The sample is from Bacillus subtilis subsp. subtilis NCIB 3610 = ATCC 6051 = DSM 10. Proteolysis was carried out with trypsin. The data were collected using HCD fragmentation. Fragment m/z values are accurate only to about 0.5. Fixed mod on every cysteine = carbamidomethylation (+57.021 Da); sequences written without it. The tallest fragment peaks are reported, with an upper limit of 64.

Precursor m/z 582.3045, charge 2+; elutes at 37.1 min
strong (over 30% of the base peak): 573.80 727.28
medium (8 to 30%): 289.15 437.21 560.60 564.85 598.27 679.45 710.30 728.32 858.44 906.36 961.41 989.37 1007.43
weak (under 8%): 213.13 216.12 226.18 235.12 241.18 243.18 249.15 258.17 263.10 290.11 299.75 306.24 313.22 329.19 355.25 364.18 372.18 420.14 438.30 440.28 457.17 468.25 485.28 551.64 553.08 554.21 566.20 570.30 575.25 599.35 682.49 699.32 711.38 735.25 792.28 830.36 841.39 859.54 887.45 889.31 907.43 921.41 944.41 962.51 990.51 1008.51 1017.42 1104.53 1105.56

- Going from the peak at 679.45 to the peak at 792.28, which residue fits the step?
  Gap: 112.83 | Match: leucine or isoleucine (L/I) | Residue mass: 113.08

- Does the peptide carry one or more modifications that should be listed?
  Modifications to report: none.

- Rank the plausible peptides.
  RTNLLEMMR - almost certain

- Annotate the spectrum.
  m/z 306.24: y(2)
m/z 437.21: y(3)
m/z 566.20: y(4)
m/z 679.45: y(5)
m/z 792.28: y(6)
m/z 906.36: y(7)
m/z 1007.43: y(8)
m/z 258.17: b(2)
m/z 372.18: b(3)
m/z 485.28: b(4)
m/z 598.27: b(5)
m/z 727.28: b(6)
m/z 858.44: b(7)
m/z 989.37: b(8)
m/z 289.15: y(2)-NH3
m/z 420.14: y(3)-NH3
m/z 889.31: y(7)-NH3
m/z 241.18: b(2)-NH3
m/z 468.25: b(4)-NH3
m/z 710.30: b(6)-NH3
m/z 841.39: b(7)-NH3
m/z 961.41: a(8)
m/z 438.30: y(3) isotope
m/z 599.35: b(5) isotope
m/z 711.38: b(6)-NH3 isotope
m/z 728.32: b(6) isotope
m/z 859.54: b(7) isotope
m/z 907.43: y(7) isotope
m/z 1008.51: y(8) isotope

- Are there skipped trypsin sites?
  Yes, 1: after R1.

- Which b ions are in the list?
  b2, b3, b4, b5, b6, b7 and b8.

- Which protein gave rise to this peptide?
  Isochorismatase (dhbB, P45743), residues 131 to 139.